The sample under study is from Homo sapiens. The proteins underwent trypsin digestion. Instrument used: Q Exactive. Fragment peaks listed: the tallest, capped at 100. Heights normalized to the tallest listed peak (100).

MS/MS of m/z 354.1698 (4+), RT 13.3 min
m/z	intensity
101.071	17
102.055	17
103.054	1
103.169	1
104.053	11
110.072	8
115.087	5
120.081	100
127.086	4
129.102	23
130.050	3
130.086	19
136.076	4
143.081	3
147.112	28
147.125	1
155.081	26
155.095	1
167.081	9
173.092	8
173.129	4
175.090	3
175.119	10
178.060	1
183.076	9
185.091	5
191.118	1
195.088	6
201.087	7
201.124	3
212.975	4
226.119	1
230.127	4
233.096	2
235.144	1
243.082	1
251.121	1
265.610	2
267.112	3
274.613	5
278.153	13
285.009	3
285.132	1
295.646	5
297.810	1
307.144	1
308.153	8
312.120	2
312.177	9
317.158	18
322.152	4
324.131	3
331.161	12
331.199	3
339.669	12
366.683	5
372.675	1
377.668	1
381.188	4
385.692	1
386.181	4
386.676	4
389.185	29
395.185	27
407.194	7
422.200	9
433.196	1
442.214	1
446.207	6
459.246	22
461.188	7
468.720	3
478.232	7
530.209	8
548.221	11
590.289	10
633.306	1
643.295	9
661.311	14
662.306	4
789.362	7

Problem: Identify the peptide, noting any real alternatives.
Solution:
1. GHEHSIQFAEMK	99%

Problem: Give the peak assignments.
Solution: 147.11 [y1] | 278.15 [y2] | 407.19 [y3] | 478.23 [y4] | 195.09 [b2] | 324.13 [b3] | 461.19 [b4] | 548.22 [b5] | 274.61 [b5 2+] | 661.31 [b6] | 331.16 [b6 2+] | 789.36 [b7] | 395.19 [b7 2+] | 468.72 [b8 2+] | 129.10 [y1-H2O] | 130.09 [y1-NH3] | 389.19 [y3-H2O] | 530.21 [b5-H2O] | 265.61 [b5-H2O 2+] | 643.30 [b6-H2O] | 322.15 [b6-H2O 2+] | 386.18 [b7-H2O 2+] | 386.68 [b7-NH3 2+] | 433.20 [a4] | 633.31 [a6] | 173.09 [int AE-CO] | 173.13 [int SI-CO] | 183.08 [int AE-H2O] | 201.09 [int AE] | 201.12 [int SI] | 101.07 [imm Q] | 102.06 [imm E] | 104.05 [imm M] | 110.07 [imm H] | 120.08 [imm F]

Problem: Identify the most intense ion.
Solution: m/z 120.081 is due to imm F, that is, the immonium ion of phenylalanine.